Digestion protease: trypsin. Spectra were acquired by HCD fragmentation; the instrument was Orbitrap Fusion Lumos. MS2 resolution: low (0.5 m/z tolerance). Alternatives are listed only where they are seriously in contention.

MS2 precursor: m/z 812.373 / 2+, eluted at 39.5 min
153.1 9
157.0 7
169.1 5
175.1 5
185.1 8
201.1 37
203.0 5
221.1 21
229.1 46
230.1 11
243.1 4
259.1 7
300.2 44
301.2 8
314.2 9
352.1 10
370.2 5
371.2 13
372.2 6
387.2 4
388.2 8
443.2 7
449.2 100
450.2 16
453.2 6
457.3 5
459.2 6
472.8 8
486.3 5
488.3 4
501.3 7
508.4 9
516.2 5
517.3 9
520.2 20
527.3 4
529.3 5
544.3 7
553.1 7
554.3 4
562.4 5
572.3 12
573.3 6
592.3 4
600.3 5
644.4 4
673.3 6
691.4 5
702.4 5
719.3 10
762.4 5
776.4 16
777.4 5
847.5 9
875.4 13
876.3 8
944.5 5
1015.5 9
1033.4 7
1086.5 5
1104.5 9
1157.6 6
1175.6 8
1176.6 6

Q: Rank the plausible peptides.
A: ALEEEFGVSAAAPMAM - 99%

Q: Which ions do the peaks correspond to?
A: 157.0 = a2, 185.1 = b2, 221.1 = y2, 314.2 = b3, 352.1 = y3, 443.2 = b4, 449.2 = y4, 450.2 = y4 isotope, 520.2 = y5, 544.3 = a5, 572.3 = b5, 644.4 = y7-H2O, 691.4 = a6, 719.3 = b6, 776.4 = b7, 777.4 = b7 isotope, 875.4 = b8, 876.3 = b8 isotope, 944.5 = b9-H2O, 1015.5 = b10-H2O, 1033.4 = b10, 1086.5 = b11-H2O, 1104.5 = b11, 1157.6 = b12-H2O, 1175.6 = b12, 1176.6 = b12 isotope